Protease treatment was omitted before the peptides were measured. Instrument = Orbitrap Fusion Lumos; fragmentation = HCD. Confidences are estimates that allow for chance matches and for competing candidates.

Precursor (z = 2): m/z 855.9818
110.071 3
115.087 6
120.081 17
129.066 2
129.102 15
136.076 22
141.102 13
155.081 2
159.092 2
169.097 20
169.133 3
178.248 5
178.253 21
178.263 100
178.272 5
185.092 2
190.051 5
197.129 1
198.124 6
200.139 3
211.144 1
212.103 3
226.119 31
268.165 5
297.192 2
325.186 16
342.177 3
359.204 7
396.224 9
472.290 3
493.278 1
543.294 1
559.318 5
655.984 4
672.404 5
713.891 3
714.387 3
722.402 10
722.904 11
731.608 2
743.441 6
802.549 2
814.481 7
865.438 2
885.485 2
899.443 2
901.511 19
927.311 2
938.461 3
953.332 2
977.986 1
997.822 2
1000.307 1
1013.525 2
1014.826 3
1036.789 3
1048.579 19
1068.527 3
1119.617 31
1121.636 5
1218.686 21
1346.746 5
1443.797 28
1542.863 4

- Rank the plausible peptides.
  APVPQVAFSAALSLPRS
Probability correct: 99%

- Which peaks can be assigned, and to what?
  226.119 is int. PQ, 1119.617 is y11, 1443.797 is y14, 1218.686 is y12, 169.097 is b2, 1048.579 is y10, 901.511 is y9, 120.081 is imm. F, 325.186 is int. VPQ, 141.102 is a2, 722.904 is y14^2+ isotope, 722.402 is y14^2+, 396.224 is int. PQVA, 359.204 is y3, 814.481 is y8, 743.441 is y7, 198.124 is int. PQ-28, 1346.746 is y13, 672.404 is y6, 268.165 is b3, 559.318 is y5, 1542.863 is y15, 342.177 is y3-17, 169.133 is int. PV-28, 472.290 is y4, 714.387 is y14-17^2+ isotope, 713.891 is y14-17^2+, 543.294 is int. PQVAF, 493.278 is b5, 197.129 is int. PV, 211.144 is int. LP

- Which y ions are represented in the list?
  y3, y4, y5, y6, y7, y8, y9, y10, y11, y12, y13, y14 and y15.

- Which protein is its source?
  EMILIN-1 (EMILIN1, Q9Y6C2), residues 866 to 882.

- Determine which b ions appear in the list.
  b2, b3 and b5.

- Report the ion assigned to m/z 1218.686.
  The peak at m/z 1218.686 belongs to y12, i.e. the last 12 residues (VAFSAALSLPRS), charge 1+.